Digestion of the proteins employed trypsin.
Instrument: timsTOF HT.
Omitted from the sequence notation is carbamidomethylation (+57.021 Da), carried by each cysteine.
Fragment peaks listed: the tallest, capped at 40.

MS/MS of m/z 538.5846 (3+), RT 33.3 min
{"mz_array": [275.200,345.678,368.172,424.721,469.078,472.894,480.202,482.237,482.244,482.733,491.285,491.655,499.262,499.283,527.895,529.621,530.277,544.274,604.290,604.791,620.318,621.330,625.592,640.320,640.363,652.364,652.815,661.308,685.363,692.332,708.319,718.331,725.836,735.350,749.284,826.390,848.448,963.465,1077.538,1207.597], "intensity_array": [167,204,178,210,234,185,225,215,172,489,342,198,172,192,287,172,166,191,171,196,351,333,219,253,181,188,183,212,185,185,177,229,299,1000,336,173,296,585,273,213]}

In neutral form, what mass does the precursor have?
That works out to 1612.732 Da: (m/z − 1.00728) × 3.

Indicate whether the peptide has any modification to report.
No modification to report.

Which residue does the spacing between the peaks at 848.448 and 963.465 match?
The gap is 115.017, which matches aspartate (D), residue mass 115.027.

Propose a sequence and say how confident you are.
* YNEMLDIDETDKK 99%

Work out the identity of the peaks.
735.35 -> y6; 963.47 -> y8; 620.32 -> y5; 491.29 -> y4; 749.28 -> b6-NH3; 725.84 -> y12²⁺; 848.45 -> y7; 718.33 -> y6-NH3; 482.24 -> y8²⁺; 1207.60 -> y10; 424.72 -> y7²⁺; 604.79 -> y10²⁺ isotope; 368.17 -> y6²⁺; 604.29 -> y10²⁺